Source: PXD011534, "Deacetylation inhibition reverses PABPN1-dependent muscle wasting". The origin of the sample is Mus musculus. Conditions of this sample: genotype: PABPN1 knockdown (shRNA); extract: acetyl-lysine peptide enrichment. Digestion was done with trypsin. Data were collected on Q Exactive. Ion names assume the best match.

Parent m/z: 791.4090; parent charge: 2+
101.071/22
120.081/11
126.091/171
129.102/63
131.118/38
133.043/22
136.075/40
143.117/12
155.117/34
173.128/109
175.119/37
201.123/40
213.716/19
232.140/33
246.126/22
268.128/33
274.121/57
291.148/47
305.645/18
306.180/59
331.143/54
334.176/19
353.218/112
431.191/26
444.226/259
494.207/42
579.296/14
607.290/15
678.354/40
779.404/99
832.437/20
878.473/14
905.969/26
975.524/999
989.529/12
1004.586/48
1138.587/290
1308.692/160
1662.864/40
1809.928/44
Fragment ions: 175.119 (y(1)); 232.140 (y(2)); 678.354 (y(6)); 779.404 (y(7)); 878.473 (y(8)); 975.524 (y(9)); 1138.587 (y(10)); 1308.692 (y(11)); 274.121 (b(2)); 444.226 (b(3)); 607.290 (b(4)); 246.126 (a(2)); 579.296 (a(4)); 173.128 (int VT-CO); 201.123 (int VT); 306.180 (int K[+42.0106]Y-CO); 331.143 (int C[+57.0215]K[+42.0106]); 334.176 (int K[+42.0106]Y); 494.207 (int C[+57.0215]K[+42.0106]Y); 120.081 (immonium F); 126.091 (immonium K(ac)-NH3); 133.043 (immonium C(cam)); 136.075 (immonium Y); 143.117 (immonium K(ac))
Assignment: IC[+57.0215]K[+42.0106]YPVTGLFEGR
Estimated probability: 0.99
Other contenders: none in contention
Mods: carbamidomethylation on C2 and acetylation on K3 | Bonds covered: 8 of 12 | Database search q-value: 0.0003 | Source protein: Myomesin 2 (Myom2, Q14BI5) | Measured neutral mass: 1580.803 Da